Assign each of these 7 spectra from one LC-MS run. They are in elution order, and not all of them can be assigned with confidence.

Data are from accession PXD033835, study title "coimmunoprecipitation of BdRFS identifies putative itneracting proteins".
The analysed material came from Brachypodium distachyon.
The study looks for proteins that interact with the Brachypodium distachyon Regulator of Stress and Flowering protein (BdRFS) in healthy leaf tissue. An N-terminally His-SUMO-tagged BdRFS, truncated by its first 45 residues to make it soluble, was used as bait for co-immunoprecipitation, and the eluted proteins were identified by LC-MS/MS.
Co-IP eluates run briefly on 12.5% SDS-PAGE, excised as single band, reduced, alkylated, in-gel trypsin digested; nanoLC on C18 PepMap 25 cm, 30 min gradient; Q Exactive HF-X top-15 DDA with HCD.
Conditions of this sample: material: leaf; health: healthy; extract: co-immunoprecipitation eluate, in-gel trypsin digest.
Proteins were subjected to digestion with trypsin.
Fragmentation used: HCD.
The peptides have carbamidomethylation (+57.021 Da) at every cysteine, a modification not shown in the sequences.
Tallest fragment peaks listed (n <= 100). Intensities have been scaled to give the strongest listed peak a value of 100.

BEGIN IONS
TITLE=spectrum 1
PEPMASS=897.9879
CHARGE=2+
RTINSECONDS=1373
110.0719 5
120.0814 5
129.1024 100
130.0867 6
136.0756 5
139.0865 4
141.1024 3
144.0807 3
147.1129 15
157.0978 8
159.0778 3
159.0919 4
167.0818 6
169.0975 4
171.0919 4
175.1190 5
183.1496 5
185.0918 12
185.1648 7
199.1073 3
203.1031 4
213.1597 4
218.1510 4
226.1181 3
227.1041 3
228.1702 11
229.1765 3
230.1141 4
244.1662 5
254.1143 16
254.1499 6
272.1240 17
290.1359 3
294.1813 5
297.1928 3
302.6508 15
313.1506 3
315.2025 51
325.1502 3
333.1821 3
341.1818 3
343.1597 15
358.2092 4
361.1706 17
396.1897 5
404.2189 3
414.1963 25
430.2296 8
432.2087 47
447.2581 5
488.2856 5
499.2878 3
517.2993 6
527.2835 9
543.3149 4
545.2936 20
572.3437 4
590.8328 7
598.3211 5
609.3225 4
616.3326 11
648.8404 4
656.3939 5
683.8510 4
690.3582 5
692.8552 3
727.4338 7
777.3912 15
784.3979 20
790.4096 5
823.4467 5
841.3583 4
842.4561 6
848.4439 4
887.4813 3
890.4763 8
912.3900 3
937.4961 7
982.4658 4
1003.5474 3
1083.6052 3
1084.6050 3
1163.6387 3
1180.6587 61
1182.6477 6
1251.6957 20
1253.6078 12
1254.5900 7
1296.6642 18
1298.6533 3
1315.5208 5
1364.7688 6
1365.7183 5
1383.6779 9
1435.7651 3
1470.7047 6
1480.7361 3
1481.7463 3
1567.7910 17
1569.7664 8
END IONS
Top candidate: VKPSSPS[+27.9949]ELDALLDPAK, probability 85%
Formula: C79H131N19O28 | Share of listed intensity explained: 39% | From protein: Glycine cleavage system H protein (LOC100824105, I1I5A3)
Matched peaks:
* 129.1024 = y1-H2O
* 315.2025 = y3
* 784.3979 = y15 2+
* 1296.6642 = y12
* 1567.7910 = y15
* 272.1240 = internal-PSS
* 254.1143 = internal-PSS-H2O
* 147.1129 = y1
* 228.1702 = b2
* 1383.6779 = y13
* 430.2296 = y4
* 727.4338 = y7
* 842.4561 = y8
* 130.0867 = y1-NH3
* 1470.7047 = y14
* 1365.7183 = b13
* 656.3939 = y6
* 848.4439 = y16 2+
* 543.3149 = y5
* 683.8510 = y13-NH3 2+
* 218.1510 = y2
* 648.8404 = y12 2+
* 1481.7463 = b14 isotope
* 1084.6050 = y10
* 499.2878 = b5
* 1480.7361 = b14
* 297.1928 = y3-H2O

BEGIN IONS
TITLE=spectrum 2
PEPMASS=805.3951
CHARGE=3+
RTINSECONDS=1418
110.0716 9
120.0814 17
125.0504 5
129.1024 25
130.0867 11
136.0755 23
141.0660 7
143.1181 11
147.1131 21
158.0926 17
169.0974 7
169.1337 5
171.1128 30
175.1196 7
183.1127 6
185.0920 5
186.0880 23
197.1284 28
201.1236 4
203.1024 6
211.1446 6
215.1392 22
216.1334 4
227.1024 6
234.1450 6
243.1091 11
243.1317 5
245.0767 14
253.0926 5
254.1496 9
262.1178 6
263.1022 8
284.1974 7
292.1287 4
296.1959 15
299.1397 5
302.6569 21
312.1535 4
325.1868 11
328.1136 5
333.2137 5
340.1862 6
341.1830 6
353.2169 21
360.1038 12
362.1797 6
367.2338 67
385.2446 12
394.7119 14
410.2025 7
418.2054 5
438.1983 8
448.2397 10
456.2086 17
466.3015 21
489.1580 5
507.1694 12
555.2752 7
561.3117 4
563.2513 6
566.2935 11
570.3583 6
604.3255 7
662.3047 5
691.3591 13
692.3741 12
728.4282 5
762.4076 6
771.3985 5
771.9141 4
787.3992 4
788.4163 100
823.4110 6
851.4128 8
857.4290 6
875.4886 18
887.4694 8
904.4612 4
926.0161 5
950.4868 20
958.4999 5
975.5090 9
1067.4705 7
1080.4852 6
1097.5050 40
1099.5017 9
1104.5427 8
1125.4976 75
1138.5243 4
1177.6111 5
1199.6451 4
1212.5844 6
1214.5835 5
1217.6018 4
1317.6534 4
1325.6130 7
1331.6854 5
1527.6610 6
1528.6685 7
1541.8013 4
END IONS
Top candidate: NAGFPHNIVFDEDAVPSGVDVSK, probability 99%
Formula: C107H160N28O36 | Share of listed intensity explained: 34% | From protein: Plastocyanin (LOC100827604, I1H252) | Peptide ends: one end was not made by the enzyme
Matched peaks:
* 788.4163 = y8
* 129.1024 = y1-H2O
* 186.0880 = b2
* 147.1131 = y1
* 950.4868 = b9
* 120.0814 = imm(F)
* 158.0926 = a2
* 456.2086 = internal-PSGVD
* 394.7119 = y8 2+
* 691.3591 = y7
* 507.1694 = internal-FDED
* 360.1038 = internal-DED
* 243.1091 = b3
* 130.0867 = y1-NH3
* 448.2397 = y4
* 110.0716 = imm(H)
* 851.4128 = b8
* 604.3255 = y6
* 555.2752 = internal-PSGVDV
* 341.1830 = internal-VPSG
* 234.1450 = y2
* 1212.5844 = b11
* 662.3047 = b12-H2O 2+
* 771.3985 = y8-NH3
* 333.2137 = y3
* 561.3117 = internal-PHNIV
* 216.1334 = y2-H2O

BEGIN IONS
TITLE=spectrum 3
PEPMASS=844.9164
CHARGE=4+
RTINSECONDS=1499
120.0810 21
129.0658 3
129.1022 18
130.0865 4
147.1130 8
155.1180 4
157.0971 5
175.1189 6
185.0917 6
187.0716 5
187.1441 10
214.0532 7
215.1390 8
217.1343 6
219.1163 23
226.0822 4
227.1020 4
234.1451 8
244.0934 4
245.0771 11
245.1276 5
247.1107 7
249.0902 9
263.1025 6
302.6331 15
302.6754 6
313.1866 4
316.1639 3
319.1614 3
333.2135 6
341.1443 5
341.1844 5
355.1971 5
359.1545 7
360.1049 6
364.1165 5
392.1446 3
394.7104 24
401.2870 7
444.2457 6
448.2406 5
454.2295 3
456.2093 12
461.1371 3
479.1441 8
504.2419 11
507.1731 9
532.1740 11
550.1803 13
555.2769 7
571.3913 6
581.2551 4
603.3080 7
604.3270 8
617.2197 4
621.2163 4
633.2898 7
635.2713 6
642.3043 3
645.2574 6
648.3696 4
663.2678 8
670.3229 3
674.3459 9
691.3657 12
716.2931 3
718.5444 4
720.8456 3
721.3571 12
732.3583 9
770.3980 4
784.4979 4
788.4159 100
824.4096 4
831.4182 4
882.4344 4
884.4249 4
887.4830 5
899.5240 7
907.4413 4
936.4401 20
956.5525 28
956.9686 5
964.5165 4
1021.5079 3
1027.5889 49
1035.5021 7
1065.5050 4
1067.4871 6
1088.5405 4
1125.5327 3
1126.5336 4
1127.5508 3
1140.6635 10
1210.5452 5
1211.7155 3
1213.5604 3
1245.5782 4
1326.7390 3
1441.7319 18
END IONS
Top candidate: AGETITFKN[+0.9840]NAGFPHNIVFDEDAVPSGVDVSK, probability 30% or AGETITFKNN[+0.9840]AGFPHNIVFDEDAVPSGVDVSK, probability 30% or AGETITFKNNAGFPHN[+0.9840]IVFDEDAVPSGVDVSK, probability 25%
The fragments leave the site open.
From protein: Plastocyanin (LOC100827604, I1H252)
Matched peaks (best match):
* 788.4159 = y8
* 394.7104 = y8 2+
* 120.0810 = imm(F)
* 129.1022 = y1-H2O
* 456.2093 = internal-PSGVD
* 691.3657 = y7
* 507.1731 = internal-FDED
* 147.1130 = y1
* 604.3270 = y6
* 234.1451 = y2
* 359.1545 = b4
* 555.2769 = b6-H2O
* 360.1049 = internal-DED
* 333.2135 = y3
* 444.2457 = y9 2+
* 341.1443 = b4-H2O
* 355.1971 = internal-AVPS
* 887.4830 = y9
* 448.2406 = y4
* 341.1844 = internal-VPSG
* 770.3980 = y8-H2O
* 907.4413 = b17 2+
* 831.4182 = b8-NH3
* 1245.5782 = b23 2+
* 130.0865 = y1-NH3
* 392.1446 = internal-FDE
* 454.2295 = b5-H2O
* 129.0658 = b2
* 1021.5079 = b19-H2O 2+

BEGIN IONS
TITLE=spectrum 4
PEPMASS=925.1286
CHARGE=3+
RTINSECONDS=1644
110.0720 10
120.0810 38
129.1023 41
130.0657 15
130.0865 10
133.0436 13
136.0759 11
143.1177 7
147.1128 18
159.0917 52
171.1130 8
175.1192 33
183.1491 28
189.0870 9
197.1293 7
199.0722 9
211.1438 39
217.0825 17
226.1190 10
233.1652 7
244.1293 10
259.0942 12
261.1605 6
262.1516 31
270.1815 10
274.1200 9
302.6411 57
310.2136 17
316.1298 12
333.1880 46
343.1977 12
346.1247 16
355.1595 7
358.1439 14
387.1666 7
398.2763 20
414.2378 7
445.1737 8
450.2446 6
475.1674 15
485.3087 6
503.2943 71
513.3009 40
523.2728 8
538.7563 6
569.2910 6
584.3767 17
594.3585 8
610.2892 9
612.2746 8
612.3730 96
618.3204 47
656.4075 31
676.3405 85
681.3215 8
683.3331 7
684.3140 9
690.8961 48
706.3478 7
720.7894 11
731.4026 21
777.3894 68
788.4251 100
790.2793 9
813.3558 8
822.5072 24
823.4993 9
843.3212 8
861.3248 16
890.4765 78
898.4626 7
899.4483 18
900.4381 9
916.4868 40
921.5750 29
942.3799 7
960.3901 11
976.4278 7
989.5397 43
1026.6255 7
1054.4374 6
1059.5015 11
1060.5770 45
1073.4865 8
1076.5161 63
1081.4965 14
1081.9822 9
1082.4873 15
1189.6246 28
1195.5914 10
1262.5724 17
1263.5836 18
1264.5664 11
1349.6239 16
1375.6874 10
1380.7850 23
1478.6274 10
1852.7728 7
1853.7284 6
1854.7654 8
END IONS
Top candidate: VDKGLVPLVGSN[+0.9840]DESWCQGLDGLASR, probability 70% or VDKGLVPLVGSNDESWCQGLDGLASR with an M+1 precursor, probability 20%
The extra dalton could be deamidation or an isotope peak.
From protein: Fructose-bisphosphate aldolase (LOC100836194, I1IN47)
Matched peaks (best match):
* 788.4251 = y8
* 612.3730 = b6
* 503.2943 = y5
* 1076.5161 = y10
* 159.0917 = imm(W)
* 618.3204 = y6
* 333.1880 = y3
* 916.4868 = y9
* 513.3009 = b5
* 175.1192 = y1
* 262.1516 = y2
* 921.5750 = b9
* 822.5072 = b8
* 731.4026 = y7
* 398.2763 = internal-KGLV
* 899.4483 = y9-NH3
* 310.2136 = internal-LVP
* 584.3767 = a6
* 1349.6239 = y12
* 1081.4965 = y20 2+
* 133.0436 = imm(C(cam))
* 343.1977 = b3
* 1059.5015 = y10-NH3
* 244.1293 = internal-VGS
* 226.1190 = internal-VGS-H2O
* 270.1815 = internal-GLV
* 594.3585 = b6-H2O
* 1852.7728 = y17
* 898.4626 = y9-H2O
* 976.4278 = y18 2+
* 414.2378 = internal-DKGL
* 538.7563 = y10 2+
* 569.2910 = internal-PLVGSN[+0.9840]
* 485.3087 = a5

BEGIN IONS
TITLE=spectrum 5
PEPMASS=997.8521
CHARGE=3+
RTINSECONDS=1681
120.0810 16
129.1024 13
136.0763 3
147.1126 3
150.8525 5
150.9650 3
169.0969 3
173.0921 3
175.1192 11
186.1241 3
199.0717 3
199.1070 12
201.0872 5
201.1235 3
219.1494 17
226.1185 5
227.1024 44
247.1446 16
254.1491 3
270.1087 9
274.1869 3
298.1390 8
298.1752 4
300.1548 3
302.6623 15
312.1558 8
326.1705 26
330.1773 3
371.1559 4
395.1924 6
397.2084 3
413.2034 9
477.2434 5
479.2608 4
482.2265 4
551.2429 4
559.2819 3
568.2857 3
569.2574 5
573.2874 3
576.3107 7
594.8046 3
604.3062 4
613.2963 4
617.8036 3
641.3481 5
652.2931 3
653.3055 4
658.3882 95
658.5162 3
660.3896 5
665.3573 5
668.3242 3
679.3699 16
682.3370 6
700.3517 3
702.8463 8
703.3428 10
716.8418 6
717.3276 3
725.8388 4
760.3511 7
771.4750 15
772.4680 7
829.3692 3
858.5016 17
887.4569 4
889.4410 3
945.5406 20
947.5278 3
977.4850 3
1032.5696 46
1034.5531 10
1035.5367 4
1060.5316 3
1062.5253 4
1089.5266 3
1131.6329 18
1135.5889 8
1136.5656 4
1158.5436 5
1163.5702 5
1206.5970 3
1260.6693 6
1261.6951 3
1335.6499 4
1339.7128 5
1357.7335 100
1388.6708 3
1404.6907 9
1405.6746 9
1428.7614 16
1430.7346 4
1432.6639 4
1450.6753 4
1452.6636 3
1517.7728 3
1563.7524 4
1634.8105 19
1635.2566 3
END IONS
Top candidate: VFSGGKPVDFTAES[+27.9949]IAPEVSSSIPSSLVR, probability 75% or VFSGGKPVDFT[+27.9949]AESIAPEVSSSIPSSLVR, probability 5% or VFS[+27.9949]GGKPVDFTAESIAPEVSSSIPSSLVR, probability 5%
The fragments leave the site open.
From protein: Glycine cleavage system P protein (LOC100845191, I1HQW3)
Matched peaks (best match):
* 1357.7335 = y13
* 658.3882 = y6
* 1032.5696 = y10
* 227.1024 = internal-PE
* 326.1705 = internal-PEV
* 945.5406 = y9
* 1634.8105 = b16
* 1131.6329 = y11
* 858.5016 = y8
* 219.1494 = a2
* 1428.7614 = y14
* 679.3699 = y13 2+
* 120.0810 = imm(F)
* 247.1446 = b2
* 771.4750 = y7
* 199.1070 = internal-PE-CO
* 175.1192 = y1
* 413.2034 = internal-PEVS
* 1135.5889 = b11
* 298.1390 = internal-APE
* 312.1558 = internal-PVD
* 576.3107 = b6
* 1260.6693 = y12
* 716.8418 = b14-H2O 2+
* 201.0872 = internal-AE
* 1339.7128 = y13-H2O
* 1335.6499 = b13
* 1563.7524 = b15
* 887.4569 = b9
* 725.8388 = b14 2+
* 1432.6639 = b14-H2O
* 1450.6753 = b14
* 298.1752 = internal-SIP
* 594.8046 = b12-H2O 2+
* 274.1869 = y2
* 1206.5970 = b12
* 300.1548 = internal-S[+27.9949]IA
* 397.2084 = internal-S[+27.9949]IAP
* 186.1241 = internal-GK
* 330.1773 = internal-SGGK
* 668.3242 = b13 2+
* 173.0921 = internal-TA
* 559.2819 = b6-NH3
* 717.3276 = b14-NH3 2+
* 201.1235 = internal-SI
* 169.0969 = internal-AP
* 568.2857 = b11 2+

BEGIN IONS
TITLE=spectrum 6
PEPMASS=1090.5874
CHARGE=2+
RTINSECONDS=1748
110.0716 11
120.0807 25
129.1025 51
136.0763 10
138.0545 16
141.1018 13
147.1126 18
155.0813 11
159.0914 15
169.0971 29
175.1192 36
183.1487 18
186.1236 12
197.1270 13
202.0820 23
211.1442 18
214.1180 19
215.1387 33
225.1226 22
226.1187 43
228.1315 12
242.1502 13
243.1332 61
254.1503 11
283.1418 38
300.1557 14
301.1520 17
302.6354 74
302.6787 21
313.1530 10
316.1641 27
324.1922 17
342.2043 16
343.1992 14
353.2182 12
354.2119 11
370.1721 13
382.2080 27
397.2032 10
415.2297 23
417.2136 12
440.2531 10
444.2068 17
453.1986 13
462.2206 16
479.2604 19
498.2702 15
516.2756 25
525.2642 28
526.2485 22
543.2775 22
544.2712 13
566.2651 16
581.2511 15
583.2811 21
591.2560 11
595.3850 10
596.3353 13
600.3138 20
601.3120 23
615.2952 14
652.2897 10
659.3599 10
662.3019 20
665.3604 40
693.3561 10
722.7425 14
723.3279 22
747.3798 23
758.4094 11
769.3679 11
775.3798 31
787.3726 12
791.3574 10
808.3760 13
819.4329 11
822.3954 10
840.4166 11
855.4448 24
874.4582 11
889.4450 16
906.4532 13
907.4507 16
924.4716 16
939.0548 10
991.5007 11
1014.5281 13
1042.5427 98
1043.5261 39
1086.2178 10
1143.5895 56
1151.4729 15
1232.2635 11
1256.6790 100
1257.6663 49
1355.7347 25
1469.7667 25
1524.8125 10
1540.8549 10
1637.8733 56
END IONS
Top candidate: ELVNSPANVLTPAVLAEEAS[+27.9949]K, probability 85%
Formula: C95H158N24O34 | Share of listed intensity explained: 44% | From protein: Cytosol aminopeptidase domain-containing protein (LOC112272028, I1IDF4)
Matched peaks:
* 1256.6790 = y12
* 1042.5427 = y10
* 243.1332 = b2
* 1637.8733 = y16
* 1143.5895 = y11
* 129.1025 = y1-H2O
* 283.1418 = internal-PAN
* 215.1387 = a2
* 775.3798 = y7
* 525.2642 = b5-H2O
* 382.2080 = internal-PANV
* 1469.7667 = y14
* 1355.7347 = y13
* 225.1226 = b2-H2O
* 526.2485 = b5-NH3
* 543.2775 = b5
* 662.3019 = y6
* 147.1126 = y1
* 444.2068 = y4-H2O
* 301.1520 = internal-VNS
* 324.1922 = b3-H2O
* 924.4716 = b9
* 342.2043 = b3
* 462.2206 = y4
* 907.4507 = b9-NH3
* 906.4532 = b9-H2O
* 808.3760 = b8-NH3
* 370.1721 = internal-NSPA
* 596.3353 = internal-PANVLT
* 819.4329 = y16 2+
* 591.2560 = y5
* 874.4582 = y8
* 693.3561 = b7-H2O

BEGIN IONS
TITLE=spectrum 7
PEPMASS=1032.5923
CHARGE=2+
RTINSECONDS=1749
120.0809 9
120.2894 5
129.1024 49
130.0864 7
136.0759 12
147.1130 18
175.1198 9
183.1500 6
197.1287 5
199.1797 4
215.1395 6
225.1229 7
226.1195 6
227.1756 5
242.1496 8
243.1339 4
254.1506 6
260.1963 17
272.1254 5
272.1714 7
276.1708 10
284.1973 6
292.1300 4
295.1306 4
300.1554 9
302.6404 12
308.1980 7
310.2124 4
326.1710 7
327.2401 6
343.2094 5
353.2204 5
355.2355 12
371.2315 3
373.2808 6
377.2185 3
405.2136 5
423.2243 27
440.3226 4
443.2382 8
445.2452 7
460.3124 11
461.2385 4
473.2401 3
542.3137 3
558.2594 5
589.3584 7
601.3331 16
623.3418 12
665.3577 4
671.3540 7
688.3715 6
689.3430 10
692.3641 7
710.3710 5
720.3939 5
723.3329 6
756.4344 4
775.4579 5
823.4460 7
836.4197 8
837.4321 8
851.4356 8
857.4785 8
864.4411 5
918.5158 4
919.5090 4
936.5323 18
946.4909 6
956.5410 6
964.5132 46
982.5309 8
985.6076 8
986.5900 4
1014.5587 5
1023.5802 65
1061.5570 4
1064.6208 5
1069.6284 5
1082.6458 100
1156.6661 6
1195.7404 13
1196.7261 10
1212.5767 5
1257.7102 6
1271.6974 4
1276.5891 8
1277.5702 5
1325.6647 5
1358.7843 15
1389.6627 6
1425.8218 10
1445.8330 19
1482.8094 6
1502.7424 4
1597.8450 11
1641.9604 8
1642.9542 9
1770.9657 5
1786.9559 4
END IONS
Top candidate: LLGALNGPATSLVTTLQAPAR, probability 98%
Formula: C91H158N26O28 | Share of listed intensity explained: 18% | From protein: Large ribosomal subunit protein uL10c (LOC100840045, I1H6Q0)
Matched peaks:
* 1023.5802 = parent-H2O 2+
* 355.2355 = b4
* 1425.8218 = y14
* 175.1198 = y1
* 857.4785 = y8
* 1257.7102 = y12
* 956.5410 = y9
* 284.1973 = b3
* 1482.8094 = y15
* 1156.6661 = y11
* 327.2401 = a4
* 343.2094 = y3
* 227.1756 = b2
* 1069.6284 = y10
* 199.1797 = a2
* 919.5090 = y19 2+
* 756.4344 = y7
* 542.3137 = y5
Apparently also in the isolation window: KFETLSYLPPLSVESLLK, charge 2, m/z 1032.58; its peaks: y1 147.1130, y2 260.1963, b2 276.1708, y3 373.2808, b3 405.2136, y4 460.3124, y5 589.3584, y7 775.4579, y10 1082.6458, y12 1358.7843